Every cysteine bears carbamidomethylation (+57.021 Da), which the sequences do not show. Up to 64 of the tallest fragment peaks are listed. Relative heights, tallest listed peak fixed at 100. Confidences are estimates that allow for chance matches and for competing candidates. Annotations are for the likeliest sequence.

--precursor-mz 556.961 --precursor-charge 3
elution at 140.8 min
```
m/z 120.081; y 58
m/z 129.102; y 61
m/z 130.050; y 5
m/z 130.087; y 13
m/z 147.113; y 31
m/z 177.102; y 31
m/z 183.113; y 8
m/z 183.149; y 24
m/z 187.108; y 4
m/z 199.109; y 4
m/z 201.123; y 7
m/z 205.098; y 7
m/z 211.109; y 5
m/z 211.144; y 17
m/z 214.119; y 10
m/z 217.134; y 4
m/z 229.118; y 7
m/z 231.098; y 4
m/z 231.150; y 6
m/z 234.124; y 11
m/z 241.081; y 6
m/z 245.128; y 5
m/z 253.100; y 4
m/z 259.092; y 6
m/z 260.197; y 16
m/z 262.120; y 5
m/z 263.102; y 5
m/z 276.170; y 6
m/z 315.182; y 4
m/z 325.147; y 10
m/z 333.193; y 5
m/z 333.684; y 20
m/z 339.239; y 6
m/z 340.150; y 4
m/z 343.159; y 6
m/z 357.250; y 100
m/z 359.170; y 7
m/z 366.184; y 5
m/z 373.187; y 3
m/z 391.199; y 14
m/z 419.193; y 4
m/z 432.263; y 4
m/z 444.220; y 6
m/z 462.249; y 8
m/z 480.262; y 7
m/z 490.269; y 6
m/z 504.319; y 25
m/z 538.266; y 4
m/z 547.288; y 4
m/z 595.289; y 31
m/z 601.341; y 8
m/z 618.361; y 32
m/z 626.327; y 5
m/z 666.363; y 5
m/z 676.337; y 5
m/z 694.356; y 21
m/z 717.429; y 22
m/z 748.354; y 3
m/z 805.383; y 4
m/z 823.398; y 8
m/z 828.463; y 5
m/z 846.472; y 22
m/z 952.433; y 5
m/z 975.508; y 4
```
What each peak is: [(357.250, "y3"), (129.102, "y1-18"), (120.081, "immonium F"), (618.361, "y5"), (177.102, "a2"), (147.113, "y1"), (595.289, "b5"), (504.319, "y4"), (183.149, "int. PL-28"), (846.472, "y7"), (717.429, "y6"), (694.356, "b6"), (211.144, "int. PL"), (260.197, "y2"), (391.199, "int. KFD"), (130.087, "y1-17"), (234.124, "int. NF-28"), (214.119, "int. VN"), (601.341, "y5-17"), (823.398, "b7"), (462.249, "b4-18"), (201.123, "int. VE-28"), (480.262, "b4"), (205.098, "b2"), (229.118, "int. VE"), (359.170, "int. NFP"), (490.269, "int. KFDV"), (276.170, "int. FK"), (259.092, "int. EE"), (241.081, "int. EE-18"), (339.239, "y3-18"), (343.159, "int. EVN"), (263.102, "int. FD"), (245.128, "int. FP"), (333.193, "b3"), (262.120, "int. NF"), (666.363, "a6"), (828.463, "y7-18"), (211.109, "int. VE-18"), (952.433, "b8"), (805.383, "b7-18"), (975.508, "y8"), (315.182, "b3-18"), (217.134, "int. FP-28"), (231.098, "int. EE-28"), (538.266, "int. FKFD")]
Assignment: GFKFDVEEVNFPLK (confidence 0.99)
Calculated mass: 1667.8559 Da; Bond coverage: 12 of 13; From protein: Sodium/potassium-transporting ATPase subunit alpha (eat-6, Q27461); Protein positions: 541-554; Taxon: Caenorhabditis elegans; Observed mass: 1667.861 Da; Order taken from the database: G1-F2

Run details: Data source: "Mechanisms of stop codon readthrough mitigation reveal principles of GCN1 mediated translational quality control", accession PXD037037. The study's record names Caenorhabditis elegans and Homo sapiens. Peptides were produced with trypsin as the protease. The spectra come from Q Exactive HF, and fragmentation was by HCD.